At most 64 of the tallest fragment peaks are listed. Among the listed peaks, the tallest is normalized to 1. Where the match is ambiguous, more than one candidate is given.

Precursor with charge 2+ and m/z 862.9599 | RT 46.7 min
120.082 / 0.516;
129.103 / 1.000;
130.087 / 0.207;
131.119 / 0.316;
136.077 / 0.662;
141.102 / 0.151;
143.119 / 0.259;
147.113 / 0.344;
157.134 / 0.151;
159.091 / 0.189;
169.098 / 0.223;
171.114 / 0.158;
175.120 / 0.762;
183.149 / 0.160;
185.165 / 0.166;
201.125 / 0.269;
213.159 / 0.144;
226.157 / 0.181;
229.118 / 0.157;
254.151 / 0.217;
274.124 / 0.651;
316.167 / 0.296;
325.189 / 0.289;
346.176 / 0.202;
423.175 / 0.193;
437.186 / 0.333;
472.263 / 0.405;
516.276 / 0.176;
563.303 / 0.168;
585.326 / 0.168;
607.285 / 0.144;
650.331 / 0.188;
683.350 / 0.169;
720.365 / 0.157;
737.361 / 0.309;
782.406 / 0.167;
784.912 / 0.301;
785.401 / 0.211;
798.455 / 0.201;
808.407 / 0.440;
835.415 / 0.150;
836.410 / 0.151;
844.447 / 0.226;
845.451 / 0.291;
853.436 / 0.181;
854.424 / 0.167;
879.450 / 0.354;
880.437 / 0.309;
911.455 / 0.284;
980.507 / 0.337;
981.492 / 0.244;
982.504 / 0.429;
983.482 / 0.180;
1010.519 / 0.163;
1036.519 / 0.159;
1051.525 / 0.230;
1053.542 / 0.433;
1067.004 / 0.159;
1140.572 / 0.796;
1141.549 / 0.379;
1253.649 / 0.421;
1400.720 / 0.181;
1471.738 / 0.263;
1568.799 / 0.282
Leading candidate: [Carbamidomethyl]-VPAFLSAAEVEEHLR (0.80); else something else (0.20)
Precursor neutral mass: 1723.905 Da
Fragment matches:
- immonium F, 120.082
- a1, 129.103
- internal PA-CO, 141.102
- internal PA, 169.098
- y1, 175.120
- internal LS, 201.125
- a2, 226.157
- internal EV, 229.118
- b2, 254.151
- internal PAF, 316.167
- b3, 325.189
- b4, 472.263
- y5, 683.350
- y6, 782.406
- y14++, 784.912
- p-NH3++, 854.424
- y7, 911.455
- y8, 982.504
- y9-NH3, 1036.519
- y9, 1053.542
- y10, 1140.572
- y11, 1253.649
- y12, 1400.720
- y13, 1471.738
- y14, 1568.799

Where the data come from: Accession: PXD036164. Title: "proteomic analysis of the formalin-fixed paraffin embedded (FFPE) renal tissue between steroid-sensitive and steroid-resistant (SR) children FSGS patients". This sample is of Homo sapiens origin. The sample: material: kidney biopsy, formalin-fixed paraffin-embedded; clinical group: focal segmental glomerulosclerosis (children). Digestion was done with trypsin. The mass spectrometer used was Q Exactive HF, with HCD as the fragmentation method.